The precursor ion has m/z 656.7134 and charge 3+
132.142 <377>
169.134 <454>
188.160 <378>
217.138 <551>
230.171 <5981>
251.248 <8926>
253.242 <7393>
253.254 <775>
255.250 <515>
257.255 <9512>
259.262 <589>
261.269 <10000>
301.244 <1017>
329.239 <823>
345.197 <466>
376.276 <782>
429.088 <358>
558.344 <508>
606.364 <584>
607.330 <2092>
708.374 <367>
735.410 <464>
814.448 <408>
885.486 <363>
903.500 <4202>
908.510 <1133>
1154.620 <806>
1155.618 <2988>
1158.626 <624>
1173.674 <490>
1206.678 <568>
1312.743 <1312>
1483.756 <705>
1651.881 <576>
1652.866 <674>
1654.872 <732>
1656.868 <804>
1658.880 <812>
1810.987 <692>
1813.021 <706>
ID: [TMT6plex]-VYDTK[TMT6plex]PAETEK[TMT6plex]
Confidence: 90%
Modifications: a TMT 6/10/11-plex tag on the N-terminus, a TMT 6/10/11-plex tag on K5 and a TMT 6/10/11-plex tag on K11 | Calculated mass: 1967.1184 Da | Precursor error: -0.0 ppm | Explained intensity: 23% | Cleavages seen: 7 of 10 | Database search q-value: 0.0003 | Source protein: ZMYND11 (MGAL_10B028876, A0A8B6BFZ3) | Position in protein: 44-54 | Order not shown by the fragments: Y2-D3, P6-A7, T9-E10
Peak assignments:
132.142 <377> (none)
169.134 <454> (none)
188.160 <378> (none)
217.138 <551> (none)
230.171 <5981> (whole tag)
251.248 <8926> (none)
253.242 <7393> (none)
253.254 <775> (none)
255.250 <515> (none)
257.255 <9512> (none)
259.262 <589> (none)
261.269 <10000> (none)
301.244 <1017> (a1)
329.239 <823> (b1)
345.197 <466> (none)
376.276 <782> (y1)
429.088 <358> (none)
558.344 <508> (none)
606.364 <584> (y3)
607.330 <2092> (b3)
708.374 <367> (b4)
735.410 <464> (y4)
814.448 <408> (none)
885.486 <363> (y6-H2O)
903.500 <4202> (y6)
908.510 <1133> (none)
1154.620 <806> (none)
1155.618 <2988> (none)
1158.626 <624> (none)
1173.674 <490> (none)
1206.678 <568> (none)
1312.743 <1312> (none)
1483.756 <705> (none)
1651.881 <576> (none)
1652.866 <674> (none)
1654.872 <732> (none)
1656.868 <804> (none)
1658.880 <812> (none)
1810.987 <692> (none)
1813.021 <706> (none)

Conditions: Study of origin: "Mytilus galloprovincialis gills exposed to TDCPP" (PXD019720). The specimen is from Mytilus galloprovincialis. Sample details: run type: fraction series; material: gills; mixed conditions: control, solvent control (acetone) and TDCPP 10 µg/L at 7 and 28 days; extract: high pH reversed-phase peptide fraction; fraction: fraction 4. Proteins were digested with trypsin. Acquisition was done on LTQ Orbitrap Elite.